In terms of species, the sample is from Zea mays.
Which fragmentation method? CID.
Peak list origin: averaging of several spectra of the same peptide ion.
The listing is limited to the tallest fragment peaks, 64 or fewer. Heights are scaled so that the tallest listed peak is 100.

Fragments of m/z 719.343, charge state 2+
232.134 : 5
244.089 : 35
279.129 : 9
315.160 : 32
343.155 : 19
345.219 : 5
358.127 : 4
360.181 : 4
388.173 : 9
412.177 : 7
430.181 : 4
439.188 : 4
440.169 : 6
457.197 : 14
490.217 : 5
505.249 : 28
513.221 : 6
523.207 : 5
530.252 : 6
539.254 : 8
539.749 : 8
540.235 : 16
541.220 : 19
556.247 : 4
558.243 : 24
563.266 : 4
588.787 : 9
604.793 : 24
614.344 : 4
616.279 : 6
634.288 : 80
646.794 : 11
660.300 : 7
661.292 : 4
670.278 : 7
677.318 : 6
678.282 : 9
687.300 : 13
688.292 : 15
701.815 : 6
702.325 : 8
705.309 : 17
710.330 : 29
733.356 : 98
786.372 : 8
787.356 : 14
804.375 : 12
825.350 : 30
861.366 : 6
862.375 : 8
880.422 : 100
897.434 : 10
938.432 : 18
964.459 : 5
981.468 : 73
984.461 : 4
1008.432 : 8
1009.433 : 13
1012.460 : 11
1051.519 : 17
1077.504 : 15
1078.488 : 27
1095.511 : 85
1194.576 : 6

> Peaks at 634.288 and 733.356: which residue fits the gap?
The two peaks differ by 99.068; this matches valine (V), residue mass 99.068.

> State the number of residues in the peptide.
13 residues in total.

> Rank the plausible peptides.
GADVNTFVEC[+57.0215]IGR, probability 99%

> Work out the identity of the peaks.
[(232.134, "y2"), (244.089, "b3"), (315.160, "a4"), (343.155, "b4"), (345.219, "y3"), (430.181, "int. DVNT"), (439.188, "b5-H2O"), (440.169, "b5-NH3"), (457.197, "b5"), (505.249, "y4"), (530.252, "a6"), (539.254, "y9-H2O(2+)"), (539.749, "y9-NH3(2+)"), (540.235, "b6-H2O"), (541.220, "b6-NH3"), (558.243, "b6"), (588.787, "y10-H2O(2+)"), (616.279, "y5-H2O"), (634.288, "y5"), (646.794, "y11-NH3(2+)"), (677.318, "a7"), (687.300, "b7-H2O"), (705.309, "b7"), (710.330, "prec-H2O(2+)"), (733.356, "y6"), (786.372, "b8-H2O"), (787.356, "b8-NH3"), (804.375, "b8"), (880.422, "y7"), (981.468, "y8"), (1077.504, "y9-H2O"), (1078.488, "y9-NH3"), (1095.511, "y9"), (1194.576, "y10")]

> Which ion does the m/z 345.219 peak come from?
m/z 345.219 is assigned as y3, that is, the last 3 residues (IGR), charge 1+.

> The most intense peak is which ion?
Peak m/z 880.422 -> y7: the last 7 residues (FVECIGR), charge 1+.

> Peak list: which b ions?
b3, b4, b5, b6, b7 and b8.